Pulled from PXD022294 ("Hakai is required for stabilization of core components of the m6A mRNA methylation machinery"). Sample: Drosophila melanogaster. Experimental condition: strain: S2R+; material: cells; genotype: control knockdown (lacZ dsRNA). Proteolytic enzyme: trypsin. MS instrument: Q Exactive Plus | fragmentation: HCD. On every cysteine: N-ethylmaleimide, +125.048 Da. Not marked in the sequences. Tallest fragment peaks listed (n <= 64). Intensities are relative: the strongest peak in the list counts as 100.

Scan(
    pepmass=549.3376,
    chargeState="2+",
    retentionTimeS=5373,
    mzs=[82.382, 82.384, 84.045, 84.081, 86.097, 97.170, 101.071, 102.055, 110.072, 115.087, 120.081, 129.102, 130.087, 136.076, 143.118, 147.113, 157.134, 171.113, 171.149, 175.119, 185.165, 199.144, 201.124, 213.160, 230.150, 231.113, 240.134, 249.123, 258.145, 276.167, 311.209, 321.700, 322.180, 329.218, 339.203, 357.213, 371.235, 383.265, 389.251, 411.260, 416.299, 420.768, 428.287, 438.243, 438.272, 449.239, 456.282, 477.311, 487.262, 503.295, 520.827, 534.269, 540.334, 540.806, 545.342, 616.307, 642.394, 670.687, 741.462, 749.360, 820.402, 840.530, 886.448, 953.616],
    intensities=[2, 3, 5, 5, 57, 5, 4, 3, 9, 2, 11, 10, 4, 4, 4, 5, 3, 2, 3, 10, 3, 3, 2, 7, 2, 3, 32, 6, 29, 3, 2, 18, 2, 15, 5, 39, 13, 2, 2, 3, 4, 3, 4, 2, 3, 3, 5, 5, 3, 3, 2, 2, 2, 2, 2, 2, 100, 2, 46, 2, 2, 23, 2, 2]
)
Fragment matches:
175.12  y1 +R
416.30  y3 +KL
545.34  y4 +E
642.39  y5 +P
321.70  y5(2+)
741.46  y6 +V
371.24  y6(2+)
840.53  y7 +V
420.77  y7(2+)
953.62  y8 +L
477.31  y8(2+)
520.83  y9(2+) +S
258.15  b3 +GSL
357.21  b4 +V
456.28  b5 +V
240.13  b3-18
339.20  b4-18
438.27  b5-18
230.15  a3
329.22  a4
428.29  a5
540.33  precursor-18(2+)
171.15  internal-VV-28
185.17  internal-LV-28
199.14  internal-VV
201.12  internal-SL
213.16  internal-LV
84.05  imm E-18
84.08  imm K-17
86.10  imm L/I
102.06  imm E
Best candidate: GSLVVPEKLR (very high, 99%)
Chemical formula: C49H88N14O14
Backbone bonds with an ion: 8 of 9
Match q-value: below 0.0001
Precursor neutral mass: 1096.661 Da